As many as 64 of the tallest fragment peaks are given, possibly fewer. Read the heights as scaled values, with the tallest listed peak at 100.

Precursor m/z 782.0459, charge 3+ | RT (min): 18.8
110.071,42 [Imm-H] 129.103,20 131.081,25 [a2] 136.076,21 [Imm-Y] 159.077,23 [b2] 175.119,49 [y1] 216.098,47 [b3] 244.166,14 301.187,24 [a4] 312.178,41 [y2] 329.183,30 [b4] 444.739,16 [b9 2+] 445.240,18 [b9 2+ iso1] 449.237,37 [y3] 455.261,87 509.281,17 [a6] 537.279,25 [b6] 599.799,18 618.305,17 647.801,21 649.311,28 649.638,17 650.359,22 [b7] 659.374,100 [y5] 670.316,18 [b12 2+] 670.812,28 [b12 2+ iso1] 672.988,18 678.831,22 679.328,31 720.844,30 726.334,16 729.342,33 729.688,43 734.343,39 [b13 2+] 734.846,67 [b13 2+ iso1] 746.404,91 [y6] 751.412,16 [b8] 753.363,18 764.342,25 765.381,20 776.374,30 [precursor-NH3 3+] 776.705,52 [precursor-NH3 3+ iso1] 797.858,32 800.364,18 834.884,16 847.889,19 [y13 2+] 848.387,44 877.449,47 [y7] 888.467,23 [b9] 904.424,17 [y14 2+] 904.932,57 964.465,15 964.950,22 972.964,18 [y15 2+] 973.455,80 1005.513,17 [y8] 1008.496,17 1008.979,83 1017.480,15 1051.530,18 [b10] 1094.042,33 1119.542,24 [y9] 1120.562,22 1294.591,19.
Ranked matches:
* SAGLAHLTHYC[+71.0371]NQMSPLHHR (90%)
Calculated monoisotopic mass: 2343.1113 Da
Precursor mass error: +1.9 ppm
Backbone bonds with an ion: 17 of 19
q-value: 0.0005
From protein: N-acetylglucosamine-6-phosphate deacetylase (Amuc_0948, B2UQP5)
Position in protein: 207-226
Order taken from the database: S1-A2, P16-L17

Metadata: Taxon: Akkermansia muciniphila ATCC BAA-835. Digest: trypsin. Instrument = Orbitrap Exploris 480; fragmentation = HCD.